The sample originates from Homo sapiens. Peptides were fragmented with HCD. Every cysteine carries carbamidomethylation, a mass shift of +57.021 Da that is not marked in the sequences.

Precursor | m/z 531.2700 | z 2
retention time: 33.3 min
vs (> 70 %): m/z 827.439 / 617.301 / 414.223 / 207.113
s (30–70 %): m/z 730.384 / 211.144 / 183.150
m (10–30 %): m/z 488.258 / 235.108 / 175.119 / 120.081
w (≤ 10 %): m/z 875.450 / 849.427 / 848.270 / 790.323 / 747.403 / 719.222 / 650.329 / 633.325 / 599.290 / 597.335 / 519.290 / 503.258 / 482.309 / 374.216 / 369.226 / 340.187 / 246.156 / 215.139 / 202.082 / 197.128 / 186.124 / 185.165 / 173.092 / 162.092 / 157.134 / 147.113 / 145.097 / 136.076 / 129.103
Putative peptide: SFPLENQAR, probability 0.90
PTMs: none; Calculated mass: 1060.5302 Da; Explained intensity: 78%; Bond coverage: 7 of 8; Protein's organism: Homo sapiens; Measured neutral mass: 1060.525 Da; Order not fixed by the main ion series: S1-F2
Fragment annotation: 120.081 is imm(F), 175.119 is y1, 183.150 is internal PL-CO, 207.113 is a2, 211.144 is internal PL, 235.108 is b2, 246.156 is y2, 340.187 is internal PLE, 374.216 is y3, 414.223 is y7^2+, 488.258 is y4, 599.290 is y5-H2O, 617.301 is y5, 730.384 is y6, 827.439 is y7